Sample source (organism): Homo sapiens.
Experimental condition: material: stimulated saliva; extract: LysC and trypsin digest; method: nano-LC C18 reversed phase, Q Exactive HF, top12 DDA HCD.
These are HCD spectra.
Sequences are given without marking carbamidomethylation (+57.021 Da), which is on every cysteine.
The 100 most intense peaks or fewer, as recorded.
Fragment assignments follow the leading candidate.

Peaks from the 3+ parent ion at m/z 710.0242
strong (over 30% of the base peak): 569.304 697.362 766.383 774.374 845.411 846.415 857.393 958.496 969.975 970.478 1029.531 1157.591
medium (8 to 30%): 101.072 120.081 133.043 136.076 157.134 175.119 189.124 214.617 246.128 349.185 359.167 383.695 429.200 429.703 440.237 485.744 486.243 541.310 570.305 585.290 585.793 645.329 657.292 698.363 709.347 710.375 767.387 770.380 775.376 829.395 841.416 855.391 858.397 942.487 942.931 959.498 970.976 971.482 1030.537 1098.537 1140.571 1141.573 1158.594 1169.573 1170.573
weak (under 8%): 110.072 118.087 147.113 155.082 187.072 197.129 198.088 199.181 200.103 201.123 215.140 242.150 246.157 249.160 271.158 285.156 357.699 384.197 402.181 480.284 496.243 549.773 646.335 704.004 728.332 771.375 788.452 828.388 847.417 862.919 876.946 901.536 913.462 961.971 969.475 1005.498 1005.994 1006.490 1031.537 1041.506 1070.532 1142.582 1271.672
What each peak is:
- 118.087: y1 +V
- 189.124: y2 +A
- 645.329: y6
- 774.374: y7 +E
- 845.411: y8 +A
- 958.496: y9 +I
- 1029.531: y10 +A
- 1157.591: y11 +Q
- 359.167: b3 +RDS
- 569.304: b5 +PI
- 285.156: b5++
- 697.362: b6 +Q
- 349.185: b6++
- 857.393: b7 +C
- 429.200: b7++
- 970.478: b8 +I
- 485.744: b8++
- 1098.537: b9 +Q
- 549.773: b9++
- 1169.573: b10 +A
- 585.290: b10++
- 876.946: b15++
- 969.975: b17++ +AD
- 1005.498: b18++ +A
- 828.388: y8-NH3
- 1140.571: y11-NH3
- 541.310: a5
- 829.395: a7
- 942.487: a8
- 1141.573: a10
- 187.072: int. AD
- 200.103: int. QA
- 242.150: int. IQ
- 402.181: int. IQC
- 101.072: immonium Q
- 133.043: immonium C(cam)
- 429.703: b7++ isotope
- 486.243: b8++ isotope
- 570.305: b5 isotope
- 585.793: b10++ isotope
- 646.335: y6 isotope
- 698.363: b6 isotope
- 775.376: y7 isotope
- 846.415: y8 isotope
- 847.417: y8 2nd isotope
- 858.397: b7 isotope
- 959.498: y9 isotope
- 971.482: b8 isotope
- 1005.994: b18++ isotope
- 1006.490: b18++ 2nd isotope
- 1030.537: y10 isotope
- 1031.537: y10 2nd isotope
- 1142.582: a10 isotope
- 1158.594: y11 isotope
- 1170.573: b10 isotope
Leading candidate: RDSPIQCIQAIAENRADAV selected as M+1 (prob. 0.90)
Modifications: only the fixed ones
Elemental formula: C87H147N29O31S
Theoretical neutral mass: 2126.0539 Da
Intensity explained: 75%
Backbone bonds with an ion: 13 of 18
Taxon: Homo sapiens
Precursor neutral mass: 2127.051 Da (M+1 peak)